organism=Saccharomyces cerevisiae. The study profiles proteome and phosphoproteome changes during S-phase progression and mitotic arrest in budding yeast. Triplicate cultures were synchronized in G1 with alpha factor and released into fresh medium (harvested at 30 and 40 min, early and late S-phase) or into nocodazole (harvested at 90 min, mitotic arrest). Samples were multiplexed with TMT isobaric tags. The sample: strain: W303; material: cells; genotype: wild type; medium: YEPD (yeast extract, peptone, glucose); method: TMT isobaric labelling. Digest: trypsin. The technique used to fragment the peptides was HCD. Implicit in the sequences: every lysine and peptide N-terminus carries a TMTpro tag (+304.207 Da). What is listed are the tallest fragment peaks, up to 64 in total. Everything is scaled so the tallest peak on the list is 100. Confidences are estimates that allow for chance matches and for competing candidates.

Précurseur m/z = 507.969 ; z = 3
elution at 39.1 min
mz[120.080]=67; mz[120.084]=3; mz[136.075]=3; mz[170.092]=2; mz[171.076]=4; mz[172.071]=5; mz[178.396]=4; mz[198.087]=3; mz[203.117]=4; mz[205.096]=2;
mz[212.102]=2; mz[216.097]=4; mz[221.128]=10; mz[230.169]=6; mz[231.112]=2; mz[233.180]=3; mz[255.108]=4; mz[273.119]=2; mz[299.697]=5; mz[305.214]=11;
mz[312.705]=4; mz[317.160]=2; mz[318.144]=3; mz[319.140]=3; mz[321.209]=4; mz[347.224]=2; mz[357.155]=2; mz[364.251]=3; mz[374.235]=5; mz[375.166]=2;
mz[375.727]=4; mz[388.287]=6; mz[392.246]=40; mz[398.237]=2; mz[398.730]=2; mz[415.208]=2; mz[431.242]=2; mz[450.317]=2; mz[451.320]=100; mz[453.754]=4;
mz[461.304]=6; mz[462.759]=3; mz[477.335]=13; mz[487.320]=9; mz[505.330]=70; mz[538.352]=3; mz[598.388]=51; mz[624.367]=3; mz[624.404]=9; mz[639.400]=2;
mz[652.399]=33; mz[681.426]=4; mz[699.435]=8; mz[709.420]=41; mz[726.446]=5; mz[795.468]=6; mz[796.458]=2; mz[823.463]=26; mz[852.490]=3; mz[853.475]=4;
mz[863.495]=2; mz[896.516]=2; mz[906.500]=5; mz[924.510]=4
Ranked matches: {"SIFGNTFK": "99%"}
Molecular formula: C59[13C]14H114N12[15N]4O18; Calculated mass: 1520.8848 Da; Matched intensity: 83%; Backbone bonds with an ion: 7 of 7; From protein: Peptidyl-prolyl cis-trans isomerase D (CPR5, P35176); Residues: 108-115; Taxon: Saccharomyces cerevisiae; Neutral mass: 1520.885 Da
Fragment ions: y1 = 451.320, y2 = 598.388, y2 2+ = 299.697, y3 = 699.435, b1 = 392.246, b2 = 505.330, b3 = 652.399, b4 = 709.420, b5 = 823.463, b6 = 924.510, y3-H2O = 681.426, y4-H2O = 795.468, y4-NH3 = 796.458, y4-H2O 2+ = 398.237, y4-NH3 2+ = 398.730, y5-H2O = 852.490, y5-NH3 = 853.475, b2-H2O = 487.320, b6-H2O = 906.500, a1 = 364.251, a2 = 477.335, a3 = 624.404, a6 = 896.516, int GN = 172.071, int NT-H2O = 198.087, int FG = 205.096, int NT = 216.097, int GNT-H2O = 255.108, int GNT = 273.119, int FGN = 319.140, imm F = 120.080, whole tag = 305.214